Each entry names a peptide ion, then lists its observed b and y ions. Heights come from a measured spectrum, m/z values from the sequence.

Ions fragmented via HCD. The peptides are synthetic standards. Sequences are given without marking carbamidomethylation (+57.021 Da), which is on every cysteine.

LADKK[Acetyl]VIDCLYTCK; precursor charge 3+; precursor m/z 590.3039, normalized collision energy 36
147.113 24 y1
185.128 22 b2
300.155 6 b3
307.143 73 y2
408.191 100 y3
428.250 8 b4
571.254 89 y4
598.356 41 b5
684.339 27 y5
697.424 62 b6
810.508 7 b7
844.369 32 y6
959.396 53 y7
1072.480 23 y8
1171.549 9 y9

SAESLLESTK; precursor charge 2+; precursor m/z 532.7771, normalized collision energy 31
147.113 7 y1
159.076 85 b2
248.160 9 y2
288.119 18 b3
289.163 2 y5²⁺
335.193 39 y3
345.705 2 y6²⁺
375.151 7 b4
464.235 45 y4
488.235 4 b5
577.319 63 y5
690.403 32 y6
777.435 100 y7
906.478 92 y8
977.515 6 y9

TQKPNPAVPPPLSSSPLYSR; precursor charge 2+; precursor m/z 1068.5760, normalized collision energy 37
175.119 5 y1
230.114 20 b2
262.151 2 y2
455.261 3 b4
569.304 6 b5
602.322 8 y11²⁺
635.351 6 y5
650.848 6 y12²⁺
722.383 4 y6
737.394 3 b7
836.462 6 b8
896.447 3 y8
1106.584 4 y10
1203.637 10 y11
1300.690 100 y12
1399.758 6 y13
1470.795 3 y14
1567.848 11 y15
1778.944 7 y17

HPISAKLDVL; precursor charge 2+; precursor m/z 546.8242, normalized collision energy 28
132.102 14 y1
231.170 22 y2
235.119 72 b2
317.687 2 b6²⁺
348.203 8 b3
374.229 8 b7²⁺
431.743 64 b8²⁺
435.235 2 b4
459.281 2 y4
478.295 100 y9²⁺
481.277 92 b9²⁺
506.272 11 b5
587.376 8 y5
634.367 12 b6
658.413 7 y6
745.445 54 y7
747.451 13 b7
858.529 36 y8
862.478 17 b8
955.582 66 y9

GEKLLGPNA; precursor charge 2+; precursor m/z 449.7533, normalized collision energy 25
187.071 35 b2
204.098 14 y2
301.151 26 y3
315.166 10 b3
348.208 11 b7²⁺
358.172 96 y4
405.229 11 b8²⁺
428.250 40 b4
471.256 13 y5
541.334 100 b5
584.340 7 y6
598.356 58 b6
695.409 23 b7
712.435 56 y7
809.452 16 b8

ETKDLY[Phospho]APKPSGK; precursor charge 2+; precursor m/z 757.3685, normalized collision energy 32
147.113 2 y1
204.134 9 y2
231.098 1 b2
291.166 11 y3
359.193 2 b3
388.219 100 y4
474.219 14 b4
516.314 7 y5
520.762 1 y9²⁺
578.276 3 y10²⁺
587.304 7 b5
613.367 38 y6
642.323 25 y11²⁺
684.404 31 y7
692.847 12 y12²⁺
830.333 6 b6
901.370 9 b7
927.434 42 y8
1040.518 29 y9
1126.518 3 b9
1155.545 45 y10
1283.640 3 y11